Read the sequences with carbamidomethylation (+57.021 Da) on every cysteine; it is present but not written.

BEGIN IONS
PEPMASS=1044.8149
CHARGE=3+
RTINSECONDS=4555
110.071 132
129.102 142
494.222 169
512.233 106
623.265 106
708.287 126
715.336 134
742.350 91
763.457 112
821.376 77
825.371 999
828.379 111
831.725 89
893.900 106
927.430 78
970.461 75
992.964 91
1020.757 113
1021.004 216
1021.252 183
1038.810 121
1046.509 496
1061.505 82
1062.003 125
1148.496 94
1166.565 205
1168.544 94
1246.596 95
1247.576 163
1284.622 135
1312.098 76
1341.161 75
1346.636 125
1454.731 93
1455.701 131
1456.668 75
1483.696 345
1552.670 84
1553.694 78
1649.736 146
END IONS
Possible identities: {"[Gln->pyro-Glu]-QLEGTECPLHVVHPPTGEEFALGCGVCR": "90%"}
Mods: cyclisation to pyroglutamate on the N-terminus | Precursor error: -1.1 ppm | Share of listed intensity explained: 61% | Taxon: Homo sapiens | Neutral mass: 3131.423 Da
What each peak is: 110.071 -> H immonium | 494.222 -> b5-H2O | 512.233 -> b5 | 623.265 -> b6-H2O | 708.287 -> y6 | 742.350 -> b13++ | 821.376 -> y7 | 825.371 -> y15++ | 893.900 -> y16++ | 992.964 -> y18++ | 1038.810 -> parent-H2O+++ | 1061.505 -> y19++ | 1062.003 -> y19++ iso1 | 1148.496 -> b10 | 1166.565 -> y21++ | 1246.596 -> y22++ | 1247.576 -> b11 | 1346.636 -> b12 | 1455.701 -> a13 | 1483.696 -> b13 | 1552.670 -> y14 | 1649.736 -> y15

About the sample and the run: Organism: Homo sapiens. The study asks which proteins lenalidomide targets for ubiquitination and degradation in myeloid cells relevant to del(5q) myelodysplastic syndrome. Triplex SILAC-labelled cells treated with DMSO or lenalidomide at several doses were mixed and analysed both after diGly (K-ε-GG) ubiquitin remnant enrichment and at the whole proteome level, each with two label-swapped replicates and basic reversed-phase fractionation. Sample details: extract: whole proteome; method: triplex SILAC (light/medium/heavy), basic reversed-phase fractionation, Q Exactive; silac mix: light lenalidomide 1 uM, medium lenalidomide 10 uM, heavy DMSO; fraction: 06. Protease for the digest: trypsin. Fragment ions were generated by HCD.